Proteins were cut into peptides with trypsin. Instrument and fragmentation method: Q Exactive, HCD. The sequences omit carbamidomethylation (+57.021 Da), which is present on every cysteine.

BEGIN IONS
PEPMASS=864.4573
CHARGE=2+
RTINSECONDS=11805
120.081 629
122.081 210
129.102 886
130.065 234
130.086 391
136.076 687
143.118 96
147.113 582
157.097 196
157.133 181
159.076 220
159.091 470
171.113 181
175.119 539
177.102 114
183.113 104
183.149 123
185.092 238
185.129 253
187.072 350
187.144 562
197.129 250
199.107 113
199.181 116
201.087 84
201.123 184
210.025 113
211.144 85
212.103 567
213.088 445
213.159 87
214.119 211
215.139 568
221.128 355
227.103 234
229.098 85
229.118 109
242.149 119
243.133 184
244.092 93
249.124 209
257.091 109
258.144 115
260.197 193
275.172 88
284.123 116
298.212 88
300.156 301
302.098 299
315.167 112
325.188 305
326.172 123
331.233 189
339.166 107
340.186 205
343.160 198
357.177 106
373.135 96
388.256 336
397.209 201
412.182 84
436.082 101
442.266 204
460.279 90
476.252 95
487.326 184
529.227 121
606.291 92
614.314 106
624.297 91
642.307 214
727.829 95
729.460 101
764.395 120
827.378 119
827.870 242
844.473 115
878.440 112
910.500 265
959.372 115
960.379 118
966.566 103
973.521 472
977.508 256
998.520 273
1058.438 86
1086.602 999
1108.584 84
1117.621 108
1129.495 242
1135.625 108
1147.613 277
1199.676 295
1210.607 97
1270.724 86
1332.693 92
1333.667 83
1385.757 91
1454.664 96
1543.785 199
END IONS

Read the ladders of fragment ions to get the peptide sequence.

Since the precursor at m/z 864.4573 has charge 2+, its neutral mass is 1726.900 Da.

y series, read from the C-terminus, beginning at water plus a proton (19.018):
y1 147.113: +128.095 = K
y2 275.172: +128.059 = Q
y3 388.256: +113.084 = L/I
y4 487.326: +99.070 = V
y6 729.460: +242.134 = possibly E + L/I, or K + N (order not shown)
y7 844.473: +115.013 = D
y8 973.521: +129.048 = E
y9 1086.602: +113.081 = L/I
y10 1199.676: +113.074 = L/I
y11 1270.724: +71.048 = A
y12 1385.757: +115.033 = D
Difference between MH+ and the last y ion: 342.15 = a stretch that the mass alone does not identify

From a start of one proton (1.007), the b ions read from the N-terminal end:
b 157.097: +156.090 = possibly R, or G + V (order not shown)
b 214.119: +57.022 = G
b 343.160: +129.041 = E
b 529.227: +186.067 = possibly W, or A + D, or E + G (order not shown)
b 642.307: +113.080 = L/I

That gives [156.090]GEDALLED[242.134]VLQK; these steps do not settle the rest. Any L could be I.

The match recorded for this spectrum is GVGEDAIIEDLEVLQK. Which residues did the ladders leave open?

156.090 = GV (calculated 156.090)
242.134 = LE (calculated 242.127)
Whole peptide: calculated 1726.899 Da, measured 1726.900.

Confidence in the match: almost certain, 99%
Matched peaks: 129.10 [a2]; 130.09 [y1-NH3]; 147.11 [y1]; 157.10 [b2]; 214.12 [b3]; 258.14 [y2-NH3]; 275.17 [y2]; 298.21 [int. AII]; 300.16 [int. DAI]; 302.10 [int. GED]; 315.17 [a4]; 343.16 [b4]; 373.14 [int. GEDA]; 388.26 [y3]; 487.33 [y4]; 529.23 [b6]; 614.31 [a7]; 624.30 [b7-H2O]; 642.31 [b7]; 729.46 [y6]; 844.47 [y7]; 973.52 [y8]; 1086.60 [y9]; 1199.68 [y10]; 1270.72 [y11]; 1385.76 [y12]